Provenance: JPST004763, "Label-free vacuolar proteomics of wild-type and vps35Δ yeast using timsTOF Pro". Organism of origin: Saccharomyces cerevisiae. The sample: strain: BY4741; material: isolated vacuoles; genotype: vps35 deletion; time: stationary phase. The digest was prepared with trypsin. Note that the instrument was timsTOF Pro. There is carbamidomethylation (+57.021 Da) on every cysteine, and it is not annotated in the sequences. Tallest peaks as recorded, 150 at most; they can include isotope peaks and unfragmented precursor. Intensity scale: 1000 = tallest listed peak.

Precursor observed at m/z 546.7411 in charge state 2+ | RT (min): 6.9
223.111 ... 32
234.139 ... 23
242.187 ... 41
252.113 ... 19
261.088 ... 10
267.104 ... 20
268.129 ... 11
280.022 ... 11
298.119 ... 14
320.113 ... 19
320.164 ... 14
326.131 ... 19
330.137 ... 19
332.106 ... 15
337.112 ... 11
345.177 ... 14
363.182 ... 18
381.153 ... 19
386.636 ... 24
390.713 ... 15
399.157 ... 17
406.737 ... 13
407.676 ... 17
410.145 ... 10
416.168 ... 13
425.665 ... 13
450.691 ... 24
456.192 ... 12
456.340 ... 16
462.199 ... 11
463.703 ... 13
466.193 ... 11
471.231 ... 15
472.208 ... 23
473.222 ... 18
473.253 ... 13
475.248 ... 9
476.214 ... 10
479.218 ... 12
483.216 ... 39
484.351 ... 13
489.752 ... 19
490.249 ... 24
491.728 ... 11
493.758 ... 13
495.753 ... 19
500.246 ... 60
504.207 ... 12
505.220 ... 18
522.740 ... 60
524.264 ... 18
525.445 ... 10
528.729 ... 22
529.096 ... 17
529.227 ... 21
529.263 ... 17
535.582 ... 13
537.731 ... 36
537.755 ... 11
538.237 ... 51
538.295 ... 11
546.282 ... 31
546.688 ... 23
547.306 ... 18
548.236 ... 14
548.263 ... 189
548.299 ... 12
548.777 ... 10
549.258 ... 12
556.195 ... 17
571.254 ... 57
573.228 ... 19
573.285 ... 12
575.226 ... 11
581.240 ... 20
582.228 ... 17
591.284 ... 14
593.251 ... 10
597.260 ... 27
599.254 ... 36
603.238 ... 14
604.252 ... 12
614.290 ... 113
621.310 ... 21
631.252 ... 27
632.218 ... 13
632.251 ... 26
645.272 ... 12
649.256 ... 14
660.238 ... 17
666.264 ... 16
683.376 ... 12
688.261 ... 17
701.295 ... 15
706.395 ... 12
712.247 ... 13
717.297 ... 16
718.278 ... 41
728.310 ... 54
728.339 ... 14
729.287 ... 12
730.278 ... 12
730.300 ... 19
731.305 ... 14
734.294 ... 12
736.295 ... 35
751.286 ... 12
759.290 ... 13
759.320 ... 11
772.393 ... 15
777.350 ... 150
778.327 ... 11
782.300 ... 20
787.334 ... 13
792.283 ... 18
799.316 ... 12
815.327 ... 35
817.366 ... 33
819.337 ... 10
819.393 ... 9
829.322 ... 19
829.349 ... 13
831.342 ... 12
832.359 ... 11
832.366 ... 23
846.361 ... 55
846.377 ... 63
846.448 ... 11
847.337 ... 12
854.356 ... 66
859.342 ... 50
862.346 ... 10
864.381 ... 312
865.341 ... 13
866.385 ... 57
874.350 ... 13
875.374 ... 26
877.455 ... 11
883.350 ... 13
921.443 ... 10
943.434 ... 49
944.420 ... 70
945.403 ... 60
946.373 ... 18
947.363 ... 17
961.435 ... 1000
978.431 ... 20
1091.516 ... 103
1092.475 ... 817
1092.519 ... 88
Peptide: MPSYNHESK
Confidence: confident, 99%
Modified residues: none
Calculated mass: 1091.4706 Da
Precursor mass error: -2.7 ppm
Matched intensity: 54%
Protein: Mannose-6-phosphate isomerase (PMI40, P29952)
Species: Saccharomyces cerevisiae
Residues the ladder does not order: none
Fragment matches: 298.12 b3-H2O, 345.18 y3-H2O, 363.18 y3, 381.15 int. NHE, 462.20 int. PSYN, 472.21 y8-H2O++, 483.22 y4-NH3, 500.25 y4, 537.73 p-H2O++, 538.24 p-NH3++, 575.23 b5-H2O, 597.26 y5-NH3, 599.25 int. PSYNH, 614.29 y5, 730.30 b6, 731.31 b6 13C, 777.35 y6, 831.34 a7, 846.38 y7-H2O, 859.34 b7, 864.38 y7, 943.43 y8-H2O, 944.42 y8-NH3, 946.37 b8, 961.44 y8, 1092.48 p